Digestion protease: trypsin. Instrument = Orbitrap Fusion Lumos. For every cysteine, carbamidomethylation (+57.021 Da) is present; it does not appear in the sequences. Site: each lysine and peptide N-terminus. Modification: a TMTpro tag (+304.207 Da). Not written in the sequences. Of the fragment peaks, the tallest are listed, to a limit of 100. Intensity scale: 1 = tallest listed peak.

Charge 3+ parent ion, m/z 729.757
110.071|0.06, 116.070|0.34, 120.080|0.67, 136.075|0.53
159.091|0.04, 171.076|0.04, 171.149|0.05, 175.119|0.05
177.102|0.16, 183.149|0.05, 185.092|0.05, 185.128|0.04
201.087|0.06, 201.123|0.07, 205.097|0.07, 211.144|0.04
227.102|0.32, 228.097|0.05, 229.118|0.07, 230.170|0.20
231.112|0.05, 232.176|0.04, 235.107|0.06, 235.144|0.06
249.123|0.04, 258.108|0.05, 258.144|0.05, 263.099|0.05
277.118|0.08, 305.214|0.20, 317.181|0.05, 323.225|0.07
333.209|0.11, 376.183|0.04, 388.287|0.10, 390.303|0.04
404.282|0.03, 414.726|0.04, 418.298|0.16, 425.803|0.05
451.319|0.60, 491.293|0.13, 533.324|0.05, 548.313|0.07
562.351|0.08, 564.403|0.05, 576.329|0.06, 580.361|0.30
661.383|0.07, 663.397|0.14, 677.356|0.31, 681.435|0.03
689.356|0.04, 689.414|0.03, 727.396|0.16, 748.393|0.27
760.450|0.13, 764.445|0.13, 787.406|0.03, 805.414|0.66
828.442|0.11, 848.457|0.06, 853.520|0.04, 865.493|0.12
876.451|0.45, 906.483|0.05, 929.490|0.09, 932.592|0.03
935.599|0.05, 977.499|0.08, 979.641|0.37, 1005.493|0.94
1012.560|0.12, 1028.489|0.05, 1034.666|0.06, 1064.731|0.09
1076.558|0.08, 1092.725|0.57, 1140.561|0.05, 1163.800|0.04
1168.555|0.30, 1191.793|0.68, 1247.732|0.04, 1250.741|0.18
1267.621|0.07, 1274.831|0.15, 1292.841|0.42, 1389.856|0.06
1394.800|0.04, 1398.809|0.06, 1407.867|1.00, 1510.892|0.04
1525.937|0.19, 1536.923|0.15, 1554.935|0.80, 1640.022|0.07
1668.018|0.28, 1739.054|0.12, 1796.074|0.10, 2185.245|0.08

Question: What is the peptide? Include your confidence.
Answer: LKEIVTN(+0.98)FLAGFEP
ID confidence: 99%

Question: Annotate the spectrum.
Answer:
  116.070 y1
  120.080 imm. F
  227.102 y2-H2O
  305.214 cleaved tag
  376.183 int. N(+0.98)FL
  390.303 a1
  418.298 b1
  425.803 b2(2+)
  979.641 b3
  1064.731 a4
  1092.725 b4
  1163.800 a5
  1191.793 b5
  1274.831 b6-H2O
  1292.841 b6
  1389.856 b7-H2O
  1407.867 b7
  1536.923 b8-H2O
  1554.935 b8
  1640.022 a9
  1668.018 b9
  1739.054 b10
  1796.074 b11

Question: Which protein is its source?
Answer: ATP synthase F(1) complex subunit alpha, mitochondrial (Atp5f1a, Q03265), residues 540 to 553.

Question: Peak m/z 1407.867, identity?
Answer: m/z 1407.867 is labelled b7, which refers to the first 7 residues (LKEIVTN), charge 1+.

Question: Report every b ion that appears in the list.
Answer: b1, b2, b3, b4, b5, b6, b7, b8, b9, b10 and b11.